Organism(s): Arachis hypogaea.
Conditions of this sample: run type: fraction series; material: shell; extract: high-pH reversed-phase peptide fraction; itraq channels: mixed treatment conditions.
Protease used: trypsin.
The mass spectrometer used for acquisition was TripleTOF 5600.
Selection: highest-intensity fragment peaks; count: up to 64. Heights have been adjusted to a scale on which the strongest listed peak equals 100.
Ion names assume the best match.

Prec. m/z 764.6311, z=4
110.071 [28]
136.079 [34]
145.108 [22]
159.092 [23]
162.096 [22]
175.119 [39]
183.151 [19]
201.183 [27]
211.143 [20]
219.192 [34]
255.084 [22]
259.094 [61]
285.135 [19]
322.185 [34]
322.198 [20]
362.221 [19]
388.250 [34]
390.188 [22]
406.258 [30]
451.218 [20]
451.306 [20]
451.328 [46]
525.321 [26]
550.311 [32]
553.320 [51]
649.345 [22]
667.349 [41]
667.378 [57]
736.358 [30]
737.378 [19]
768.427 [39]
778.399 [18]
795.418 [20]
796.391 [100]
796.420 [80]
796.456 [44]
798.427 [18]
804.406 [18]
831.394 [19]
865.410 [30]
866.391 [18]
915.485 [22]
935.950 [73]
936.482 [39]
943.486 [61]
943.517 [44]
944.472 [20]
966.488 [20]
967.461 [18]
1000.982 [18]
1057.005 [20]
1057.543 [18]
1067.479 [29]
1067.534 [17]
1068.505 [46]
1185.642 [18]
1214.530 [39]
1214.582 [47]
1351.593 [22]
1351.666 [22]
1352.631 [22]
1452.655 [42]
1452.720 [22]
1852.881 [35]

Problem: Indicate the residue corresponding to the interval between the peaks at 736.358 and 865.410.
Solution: Subtraction gives 129.052, which matches the residue mass of glutamate (E) (129.043).

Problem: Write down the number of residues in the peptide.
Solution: Residues: 23.

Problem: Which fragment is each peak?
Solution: 175.119 y1, 322.185 y2, 736.358 y6, 865.410 y7, 1214.582 y10, 451.218 y11^3, 1452.655 y12, 935.950 y16^2, 1057.005 y18^2, 406.258 b1, 553.320 b2, 667.378 b3, 796.420 b4, 943.486 b5, 1852.881 y16-18, 778.399 b4-18, 915.485 a5, 110.071 imm. H

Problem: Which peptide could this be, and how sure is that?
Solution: {"[iTRAQ8plex]-TFNEFLEPLAHTHFTTEGEVEFR": "99%"}